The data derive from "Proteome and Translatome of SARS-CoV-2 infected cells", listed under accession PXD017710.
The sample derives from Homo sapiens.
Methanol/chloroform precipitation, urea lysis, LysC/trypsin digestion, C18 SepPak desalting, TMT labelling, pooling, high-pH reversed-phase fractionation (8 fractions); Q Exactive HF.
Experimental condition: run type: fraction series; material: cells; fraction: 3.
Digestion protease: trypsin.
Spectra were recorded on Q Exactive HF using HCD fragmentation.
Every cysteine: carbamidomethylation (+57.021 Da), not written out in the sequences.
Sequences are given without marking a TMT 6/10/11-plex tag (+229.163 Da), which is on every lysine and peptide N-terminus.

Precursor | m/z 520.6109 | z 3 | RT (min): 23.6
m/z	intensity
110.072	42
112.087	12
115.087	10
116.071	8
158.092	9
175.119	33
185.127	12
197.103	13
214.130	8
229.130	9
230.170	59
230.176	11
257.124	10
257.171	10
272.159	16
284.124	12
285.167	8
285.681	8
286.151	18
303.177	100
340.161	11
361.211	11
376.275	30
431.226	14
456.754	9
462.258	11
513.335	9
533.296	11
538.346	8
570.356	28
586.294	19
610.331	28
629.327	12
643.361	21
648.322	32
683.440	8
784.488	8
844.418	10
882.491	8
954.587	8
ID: MTADGRLPADQR [0.99]
Chemical formula: C61[13C]4H111N20[15N]O21S
Theoretical neutral mass: 1558.8089 Da
Intensity explained: 55%
Bond coverage: 8 of 11
Protein: Mitochondrial 2-oxoglutarate/malate carrier protein (SLC25A11, Q02978)
Protein positions: 147-158
Taxon: Homo sapiens
Assignments:
110.072	42	n/a
112.087	12	Imm-R-17
115.087	10	n/a
116.071	8	n/a
158.092	9	y1-17
175.119	33	y1
185.127	12	n/a
197.103	13	n/a
214.130	8	int GR
229.130	9	n/a
230.170	59	intact tag
230.176	11	n/a
257.124	10	n/a
257.171	10	n/a
272.159	16	n/a
284.124	12	int PAD
285.167	8	y2-18
285.681	8	n/a
286.151	18	y2-17
303.177	100	y2
340.161	11	n/a
361.211	11	b1
376.275	30	n/a
431.226	14	b6^2+
456.754	9	y8^2+
462.258	11	b2
513.335	9	n/a
533.296	11	b3
538.346	8	n/a
570.356	28	n/a
586.294	19	y5
610.331	28	n/a
629.327	12	b10^2+
643.361	21	n/a
648.322	32	b4
683.440	8	n/a
784.488	8	n/a
844.418	10	b6-17
882.491	8	n/a
954.587	8	n/a